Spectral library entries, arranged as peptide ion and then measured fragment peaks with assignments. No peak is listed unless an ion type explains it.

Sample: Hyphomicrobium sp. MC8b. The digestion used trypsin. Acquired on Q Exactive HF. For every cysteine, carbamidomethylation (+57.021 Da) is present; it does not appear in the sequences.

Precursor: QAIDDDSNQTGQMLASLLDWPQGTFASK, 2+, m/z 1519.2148
835.43=1000 y8, 1021.51=434 y9, 610.32=240 y6, 1136.53=175 y10
817.42=144 y15 2+, 1449.73=140 y13, 1249.62=133 y11, 970.37=132 b9-NH3
452.25=124 y4, 1362.71=94 y12, 234.14=82 y2, 602.29=73 internal PQGTFA
305.18=67 y3, 1633.85=63 y15, 553.30=63 y5, 721.35=62 y7-NH3
384.19=61 internal PQGT, 1764.87=61 y16, 1071.42=61 b10-NH3, 226.12=60 internal PQ
346.09=60 internal DDD, 1003.50=55 y9-H2O, 640.26=52 b6-H2O, 313.19=49 b3
1949.96=47 y18, 842.31=30 b8-NH3, 525.23=29 b5-H2O, 1387.54=28 b13-NH3
296.16=28 b3-NH3, 728.28=26 b7-NH3, 410.20=24 b4-H2O, 592.31=23 y6-H2O
526.22=22 b5-NH3, 377.18=21 internal GTFA, 1999.91=21 b19-NH3, 1256.51=21 b12-NH3
243.11=20 internal NQ, 1255.51=20 b12-H2O, 1127.46=18 b11-H2O, 727.29=18 b7-H2O
738.38=18 y7, 841.32=18 b8-H2O, 641.24=18 b6-NH3
Estimated confidence: 99%

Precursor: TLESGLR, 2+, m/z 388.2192
187.14=1000 a2, 86.10=450 immonium L/I, 561.30=334 y5, 432.26=226 y4
175.12=226 y1, 143.12=153 internal GL-CO, 74.06=123 a1, 215.14=93 b2
543.29=83 y5-H2O, 158.09=76 y1-NH3, 171.11=65 internal GL, 84.04=53 immonium E-H2O
345.22=45 y3, 274.10=39 internal ESG, 112.09=39 immonium R-NH3, 102.06=37 immonium E
415.23=35 y4-NH3, 271.18=34 y2-NH3, 328.20=31 y3-NH3, 674.38=14 y6
256.09=13 internal ESG-H2O
Estimated confidence: 99%

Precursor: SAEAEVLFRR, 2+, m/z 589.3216
175.12=1000 y1, 86.10=979 immonium L/I, 159.08=662 b2, 131.08=522 a2
445.76=382 y7 2+, 288.12=340 b3, 102.06=267 immonium E, 673.41=241 y5-NH3
345.72=236 y5 2+, 201.09=218 internal AE, 574.34=210 y4-NH3, 185.17=199 internal VL-CO
802.45=196 y6-NH3, 873.50=192 y7-NH3, 112.09=182 immonium R-NH3, 461.26=150 y3-NH3
173.09=113 internal AE-CO, 1003.53=107 b9, 120.08=106 immonium F, 1002.54=100 y8-NH3
84.04=93 immonium E-H2O, 359.16=91 b4, 158.09=90 y1-NH3, 213.16=80 internal VL
470.19=77 b5-H2O, 591.37=52 y4, 488.20=49 b5, 545.80=47 y9 2+
157.11=46 y1-H2O, 478.28=45 y3, 690.44=43 y5, 510.29=43 y8 2+
314.19=40 y2-NH3
Estimated confidence: 99%

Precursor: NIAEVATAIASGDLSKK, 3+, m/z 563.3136
200.14=1000 a2, 805.44=546 y8, 201.09=404 internal AE, 734.40=383 y7
129.10=357 y1-H2O, 918.53=280 y9, 173.09=243 internal AT, 183.11=229 internal LS-H2O
989.56=222 y10, 228.13=209 b2, 1090.62=195 y11, 300.16=170 internal AEV
155.08=158 internal AT-H2O, 1161.65=147 y12, 226.12=137 internal ATA-H2O, 216.13=134 internal SK
201.12=122 internal LS, 475.32=111 y4, 647.37=59 y6, 130.09=56 y1-NH3
147.11=52 y1, 343.20=46 internal VATA, 362.24=44 y3, 211.11=43 b2-NH3
299.17=42 b3, 371.19=42 internal AEVA, 171.11=40 internal VA, 185.13=40 internal IA
157.13=39 internal IA-CO, 229.12=39 internal EV, 244.13=34 internal ATA, 260.09=33 internal SGD
173.13=33 internal LS-CO, 1260.72=32 y13, 373.17=31 internal SGDL, 275.21=30 y2
331.12=30 internal ASGD
Estimated confidence: 99%

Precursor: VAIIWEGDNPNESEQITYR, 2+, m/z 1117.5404
1236.59=1000 y10, 284.20=673 b3, 1522.68=595 y13, 1350.63=475 y11
1651.72=361 y14, 1837.81=344 y15, 439.23=327 y3, 171.11=308 b2
896.45=283 y7, 680.37=194 y5, 300.17=175 internal IW, 175.12=164 y1
159.09=147 immonium W, 1465.65=146 y12, 552.31=133 y4, 338.18=124 y2
1333.61=120 y11-NH3, 1634.70=118 y14-NH3, 316.13=116 internal WE, 1633.72=111 y14-H2O
369.28=99 a4, 1139.53=95 y9, 1025.49=94 y8, 397.28=88 b4
809.41=87 y6, 199.18=82 internal II-CO, 298.21=71 internal AII, 583.36=71 b5
272.17=70 internal IW-CO, 1219.55=65 y10-NH3, 185.13=61 internal AI, 1950.86=60 y16
1505.63=53 y13-NH3, 1218.57=39 y10-H2O, 486.23=38 internal IWEG, 1504.65=35 y13-H2O
488.18=31 internal WEGD, 227.17=29 internal II, 1820.75=28 y15-NH3, 712.40=27 b6
1007.47=26 y8-H2O, 685.27=23 internal PNESEQ, 1122.51=23 y9-NH3, 429.21=22 internal IWE
288.13=22 internal WE-CO, 610.29=21 y10-NH3 2+
Estimated confidence: 99%

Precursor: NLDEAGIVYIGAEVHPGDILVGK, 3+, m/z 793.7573
200.14=1000 a2, 798.47=812 y8, 1291.70=568 y13, 228.13=482 b2
204.13=379 y2, 935.53=252 y9, 373.13=247 internal DEAG, 270.18=231 internal GIV
303.20=223 y3, 1404.78=218 y14, 211.11=206 b2-NH3, 1567.82=180 y15
316.11=177 internal DEA, 343.16=150 b3, 242.15=141 internal AGI, 1163.63=126 y11
1034.59=126 y10, 383.19=122 internal PGDI, 416.29=122 y4, 595.35=121 internal PGDILV
496.28=120 internal PGDIL, 784.42=116 y15 2+, 1088.57=112 b10, 270.11=111 internal PGD
1234.67=107 y12, 1666.90=96 y16, 646.35=87 y13 2+, 529.37=84 y5
Estimated confidence: 99%